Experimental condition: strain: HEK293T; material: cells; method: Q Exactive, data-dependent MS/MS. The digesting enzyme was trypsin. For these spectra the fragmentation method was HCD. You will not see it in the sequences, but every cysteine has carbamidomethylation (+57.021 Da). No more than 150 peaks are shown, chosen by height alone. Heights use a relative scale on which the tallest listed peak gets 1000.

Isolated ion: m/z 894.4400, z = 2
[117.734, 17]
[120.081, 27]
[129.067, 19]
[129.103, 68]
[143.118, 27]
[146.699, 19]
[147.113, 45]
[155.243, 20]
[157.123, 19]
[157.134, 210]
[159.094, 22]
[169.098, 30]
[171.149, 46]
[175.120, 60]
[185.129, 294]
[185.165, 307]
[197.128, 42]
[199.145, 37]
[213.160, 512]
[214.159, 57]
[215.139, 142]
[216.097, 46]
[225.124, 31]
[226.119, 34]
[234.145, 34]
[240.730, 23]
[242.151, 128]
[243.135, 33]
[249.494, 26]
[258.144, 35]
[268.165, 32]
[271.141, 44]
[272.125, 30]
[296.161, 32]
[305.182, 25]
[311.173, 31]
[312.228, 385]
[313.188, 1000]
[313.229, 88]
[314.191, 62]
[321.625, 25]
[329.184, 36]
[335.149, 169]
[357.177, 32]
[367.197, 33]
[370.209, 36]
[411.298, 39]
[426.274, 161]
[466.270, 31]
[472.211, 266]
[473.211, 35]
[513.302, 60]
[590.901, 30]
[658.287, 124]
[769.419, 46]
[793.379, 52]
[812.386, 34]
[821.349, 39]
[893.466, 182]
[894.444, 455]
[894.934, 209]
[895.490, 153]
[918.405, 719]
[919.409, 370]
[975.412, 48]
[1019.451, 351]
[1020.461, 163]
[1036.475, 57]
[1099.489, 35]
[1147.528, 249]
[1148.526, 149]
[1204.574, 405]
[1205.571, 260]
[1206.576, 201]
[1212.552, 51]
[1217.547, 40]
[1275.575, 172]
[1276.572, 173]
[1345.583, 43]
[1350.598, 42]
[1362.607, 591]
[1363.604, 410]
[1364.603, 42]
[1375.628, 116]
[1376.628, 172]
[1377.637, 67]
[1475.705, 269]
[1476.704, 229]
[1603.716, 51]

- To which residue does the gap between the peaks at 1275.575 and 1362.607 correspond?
  Peak-to-peak difference 87.032; matches serine (S), residue mass 87.032.

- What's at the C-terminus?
  Arginine, i.e. R.

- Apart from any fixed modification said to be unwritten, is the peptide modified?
  No modifications to list.

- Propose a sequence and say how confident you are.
  AIQISQQTPYWHCR
ID confidence: confident

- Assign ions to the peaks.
  b3: 313.188
y6: 918.405
y10: 1362.607
precursor++: 894.444
y10 M+1: 1363.604
y6 M+1: 919.409
y7: 1019.451
b2: 185.129
y11: 1475.705
y3: 472.211
y8: 1147.528
y11 M+1: 1476.704
a2: 157.134
y9 M+1: 1276.572
y9: 1275.575
y2: 335.149
y7 M+1: 1020.461
b4: 426.274
y8 M+1: 1148.526
IQ internal: 242.151
y4: 658.287
b3 M+1: 314.191
b5: 513.302
y1: 175.120
y12-H2O++: 793.379
y12: 1603.716
b7: 769.419
SQ internal: 216.097
y10-NH3: 1345.583
y10 M+2: 1364.603
y5: 821.349
QIS internal: 329.184
y3 M+1: 473.211
b3-NH3: 296.161
QIS-H2O internal: 311.173
Imm-W: 159.094

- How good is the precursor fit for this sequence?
  We calculate m/z 894.4359, so the error is +4.5 ppm.

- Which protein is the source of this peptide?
  MAU2 chromatid cohesion factor homolog (MAU2, Q9Y6X3), residues 133 to 146.